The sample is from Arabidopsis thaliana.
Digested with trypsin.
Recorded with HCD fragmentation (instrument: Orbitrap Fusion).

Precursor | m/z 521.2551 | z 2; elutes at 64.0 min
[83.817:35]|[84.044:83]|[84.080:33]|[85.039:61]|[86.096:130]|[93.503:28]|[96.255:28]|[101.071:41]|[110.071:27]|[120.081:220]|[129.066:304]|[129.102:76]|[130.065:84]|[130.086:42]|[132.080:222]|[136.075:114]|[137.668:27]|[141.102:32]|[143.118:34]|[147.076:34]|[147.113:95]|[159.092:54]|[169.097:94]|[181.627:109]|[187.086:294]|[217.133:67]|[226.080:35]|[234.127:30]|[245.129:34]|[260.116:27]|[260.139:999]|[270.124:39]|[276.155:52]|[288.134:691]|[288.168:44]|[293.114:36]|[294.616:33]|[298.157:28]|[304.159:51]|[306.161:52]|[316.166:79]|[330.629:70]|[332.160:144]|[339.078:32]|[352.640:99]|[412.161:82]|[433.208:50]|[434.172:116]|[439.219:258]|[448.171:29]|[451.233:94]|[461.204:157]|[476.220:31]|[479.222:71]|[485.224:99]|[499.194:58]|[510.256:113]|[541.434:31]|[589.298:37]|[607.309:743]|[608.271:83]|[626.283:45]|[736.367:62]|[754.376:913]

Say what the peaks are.
* 147.113 = y1+
* 276.155 = y2+
* 439.219 = y3+
* 510.256 = y4+
* 607.309 = y5+
* 304.159 = y5++
* 754.376 = y6+
* 288.134 = b2+
* 129.102 = y1-H2O+
* 130.086 = y1-NH3+
* 589.298 = y5-H2O+
* 736.367 = y6-H2O+
* 270.124 = b2-H2O+
* 260.139 = a2+
* 141.102 = internal PA-CO
* 169.097 = internal PA
* 217.133 = internal FP-CO
* 245.129 = internal FP
* 293.114 = internal YE
* 316.166 = internal FPA
* 332.160 = internal PAY
* 461.204 = internal PAYE
* 84.044 = imm(E-H2O)
* 84.080 = imm(K-NH3)
* 120.081 = imm(F)
* 136.075 = imm(Y)
* 159.092 = imm(W)

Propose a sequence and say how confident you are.
1. TWFPAYEK, probability 99%

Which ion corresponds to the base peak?
The ion observed at m/z 260.139 is a2+. It represents the first 2 residues (TW), charge 1+, minus CO.

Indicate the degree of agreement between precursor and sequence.
Calculated m/z 521.2556 implies an error of -1.0 ppm.